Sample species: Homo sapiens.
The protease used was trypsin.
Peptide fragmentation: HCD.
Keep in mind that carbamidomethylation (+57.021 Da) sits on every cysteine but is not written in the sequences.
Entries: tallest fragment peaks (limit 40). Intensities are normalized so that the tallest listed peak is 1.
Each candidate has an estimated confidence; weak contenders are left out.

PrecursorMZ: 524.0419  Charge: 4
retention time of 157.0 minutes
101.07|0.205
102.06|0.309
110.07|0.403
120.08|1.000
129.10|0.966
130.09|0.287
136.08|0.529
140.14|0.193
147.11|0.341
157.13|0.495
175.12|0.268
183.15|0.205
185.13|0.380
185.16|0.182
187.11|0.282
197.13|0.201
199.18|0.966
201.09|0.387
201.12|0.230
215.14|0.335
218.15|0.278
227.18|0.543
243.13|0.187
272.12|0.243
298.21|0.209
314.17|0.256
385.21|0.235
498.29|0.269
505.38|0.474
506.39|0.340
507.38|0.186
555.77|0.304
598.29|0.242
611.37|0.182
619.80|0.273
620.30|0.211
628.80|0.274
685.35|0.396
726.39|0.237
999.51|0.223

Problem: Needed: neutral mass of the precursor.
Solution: 2092.138 Da, obtained as 4 × (m/z − 1.00728).

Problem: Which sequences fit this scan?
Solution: LLLAEALLEQCLKENHAK
Conf.: 99%

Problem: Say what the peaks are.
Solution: 129.10: y1-H2O; 199.18: a2; 227.18: b2; 110.07: imm. H; 685.35: y11++; 147.11: y1; 102.06: imm. E; 555.77: y9-NH3++; 130.09: y1-NH3; 218.15: y2; 628.80: y10++; 619.80: y10-H2O++; 314.17: LAE internal; 272.12: AEA internal; 598.29: y5; 726.39: y6; 385.21: LAEA internal; 201.12: y2-NH3; 999.51: y8; 620.30: y10-NH3++; 298.21: LLA internal; 101.07: imm. Q; 611.37: b6

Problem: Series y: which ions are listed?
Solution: y1, y2, y5, y6, y8, y10 and y11.